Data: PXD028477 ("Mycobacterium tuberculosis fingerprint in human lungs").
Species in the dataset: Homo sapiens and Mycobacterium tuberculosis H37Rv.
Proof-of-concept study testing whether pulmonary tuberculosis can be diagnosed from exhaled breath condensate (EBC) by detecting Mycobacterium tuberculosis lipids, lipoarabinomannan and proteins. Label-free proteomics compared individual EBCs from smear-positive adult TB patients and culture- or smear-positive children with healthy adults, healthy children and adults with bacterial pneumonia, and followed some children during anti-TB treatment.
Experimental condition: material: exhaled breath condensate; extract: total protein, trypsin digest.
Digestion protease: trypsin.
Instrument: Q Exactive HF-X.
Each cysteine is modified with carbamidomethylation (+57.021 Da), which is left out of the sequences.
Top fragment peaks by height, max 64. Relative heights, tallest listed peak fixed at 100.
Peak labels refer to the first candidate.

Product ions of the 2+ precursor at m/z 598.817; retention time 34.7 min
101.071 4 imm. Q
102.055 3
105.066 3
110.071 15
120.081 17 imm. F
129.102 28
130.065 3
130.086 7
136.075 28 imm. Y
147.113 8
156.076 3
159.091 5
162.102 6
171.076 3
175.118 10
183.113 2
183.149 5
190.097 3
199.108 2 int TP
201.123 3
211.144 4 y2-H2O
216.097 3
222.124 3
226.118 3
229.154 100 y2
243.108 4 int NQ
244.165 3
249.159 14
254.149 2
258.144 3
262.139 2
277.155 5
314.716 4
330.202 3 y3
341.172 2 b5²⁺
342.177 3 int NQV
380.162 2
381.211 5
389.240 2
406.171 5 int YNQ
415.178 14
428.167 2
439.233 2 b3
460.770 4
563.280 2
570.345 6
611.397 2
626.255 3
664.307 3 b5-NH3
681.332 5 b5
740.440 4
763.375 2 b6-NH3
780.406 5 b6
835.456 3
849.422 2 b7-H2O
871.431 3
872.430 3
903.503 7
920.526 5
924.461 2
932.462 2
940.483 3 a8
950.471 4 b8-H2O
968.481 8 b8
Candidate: KFYNQVSTPL (0.99)
Modifications: none
Molecular formula: C56H85N13O16
Calculated mass: 1195.6237 Da
Matched intensity: 48%
Bond coverage: 5 of 9
Protein's organism: Homo sapiens
Neutral mass: 1195.619 Da